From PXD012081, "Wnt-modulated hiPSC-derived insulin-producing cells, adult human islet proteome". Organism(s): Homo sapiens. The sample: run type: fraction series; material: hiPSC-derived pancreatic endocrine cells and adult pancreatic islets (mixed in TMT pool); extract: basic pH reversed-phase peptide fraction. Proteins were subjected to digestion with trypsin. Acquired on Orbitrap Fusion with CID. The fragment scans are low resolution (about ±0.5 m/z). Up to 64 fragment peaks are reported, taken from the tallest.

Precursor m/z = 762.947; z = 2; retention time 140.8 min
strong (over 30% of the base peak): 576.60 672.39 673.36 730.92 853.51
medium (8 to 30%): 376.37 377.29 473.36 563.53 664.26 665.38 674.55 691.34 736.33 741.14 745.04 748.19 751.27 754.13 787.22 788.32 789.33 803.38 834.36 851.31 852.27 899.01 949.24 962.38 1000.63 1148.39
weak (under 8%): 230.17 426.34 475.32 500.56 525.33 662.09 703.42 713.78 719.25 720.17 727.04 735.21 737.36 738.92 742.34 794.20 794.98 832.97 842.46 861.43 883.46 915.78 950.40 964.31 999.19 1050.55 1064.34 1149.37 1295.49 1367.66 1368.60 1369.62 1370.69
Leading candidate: [+229.1629]-FWTVADTVK[+229.1629]
Chance of being right: 99%
Calculated monoisotopic mass: 1523.8754 Da
Intensity explained: 17%
Cleavages seen: 6 of 8
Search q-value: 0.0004
Source protein: Midasin (MDN1, Q9NU22)
Protein positions: 2727-2735
Order taken from the database: F1-W2, V4-A5
Fragment annotation: 376.37 = y(1) | 475.32 = y(2) | 576.60 = y(3) | 691.34 = y(4) | 861.43 = y(6) | 962.38 = y(7) | 563.53 = b(2) | 664.26 = b(3) | 834.36 = b(5) | 1050.55 = b(7) | 754.13 = precursor-H2O^2